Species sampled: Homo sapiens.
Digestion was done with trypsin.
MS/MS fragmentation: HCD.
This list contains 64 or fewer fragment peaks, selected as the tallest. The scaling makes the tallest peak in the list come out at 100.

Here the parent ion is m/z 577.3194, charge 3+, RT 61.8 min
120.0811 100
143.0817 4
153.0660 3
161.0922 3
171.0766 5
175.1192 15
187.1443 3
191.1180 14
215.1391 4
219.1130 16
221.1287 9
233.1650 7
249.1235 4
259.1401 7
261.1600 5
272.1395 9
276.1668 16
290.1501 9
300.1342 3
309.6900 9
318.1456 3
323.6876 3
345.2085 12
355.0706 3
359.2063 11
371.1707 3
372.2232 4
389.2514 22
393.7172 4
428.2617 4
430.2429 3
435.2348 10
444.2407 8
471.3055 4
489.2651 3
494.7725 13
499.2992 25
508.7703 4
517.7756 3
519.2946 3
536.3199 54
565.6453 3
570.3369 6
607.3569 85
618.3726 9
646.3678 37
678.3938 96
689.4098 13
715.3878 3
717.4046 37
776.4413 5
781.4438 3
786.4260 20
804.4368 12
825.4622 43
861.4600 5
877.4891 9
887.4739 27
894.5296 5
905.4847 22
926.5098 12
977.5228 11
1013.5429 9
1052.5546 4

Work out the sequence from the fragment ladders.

The 3+ precursor ion, m/z 577.3194, has neutral mass 1728.936 Da.

y series from the C-terminal end, starting value H2O + H+ (19.018):
y1 175.1192: +156.1014 = R
y2 276.1668: +101.0476 = T
y3 389.2514: +113.0846 = L/I
y4 536.3199: +147.0685 = F
y5 607.3569: +71.0370 = A
y6 678.3938: +71.0369 = A
y7 825.4622: +147.0684 = F
y8 926.5098: +101.0476 = T
y9 1013.5429: +87.0331 = S
From the last y ion to the intact peptide (MH+): 716.40 = a stretch of undetermined residues

Reading from the N-terminal end, the b series starts at a proton (1.007):
b 428.2617: +427.2544 = a stretch of undetermined residues
b 499.2992: +71.0375 = A
b 646.3678: +147.0686 = F
b 717.4046: +71.0368 = A
b 804.4368: +87.0322 = S
b 905.4847: +101.0479 = T
b 1052.5546: +147.0699 = F

Partial sequence: (427.2544 Da)AFASTFAAFLTR. L = Leu or Ile.

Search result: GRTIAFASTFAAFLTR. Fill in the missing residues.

427.2544: GRTI, 427.254 by calculation
The peptide's calculated mass is 1728.931 Da.

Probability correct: 99%
Peak assignments:
175.1192  y1
276.1668  y2
389.2514  y3
536.3199  y4
607.3569  y5
678.3938  y6
825.4622  y7
926.5098  y8
1013.5429  y9
428.2617  b4
499.2992  b5
646.3678  b6
323.6876  b6(2+)
717.4046  b7
359.2063  b7(2+)
804.4368  b8
905.4847  b9
1052.5546  b10
259.1401  y2-NH3
372.2232  y3-NH3
519.2946  y4-NH3
786.4260  b8-H2O
393.7172  b8-H2O(2+)
887.4739  b9-H2O
444.2407  b9-H2O(2+)
517.7756  b10-H2O(2+)
471.3055  a5
618.3726  a6
689.4098  a7
776.4413  a8
877.4891  a9
143.0817  int. AA
187.1443  int. TI-CO
191.1180  int. AF-CO
215.1391  int. TI
219.1130  int. AF
221.1287  int. TF-CO
233.1650  int. FL-CO
249.1235  int. TF
261.1600  int. FL
290.1501  int. AFA
120.0811  immonium F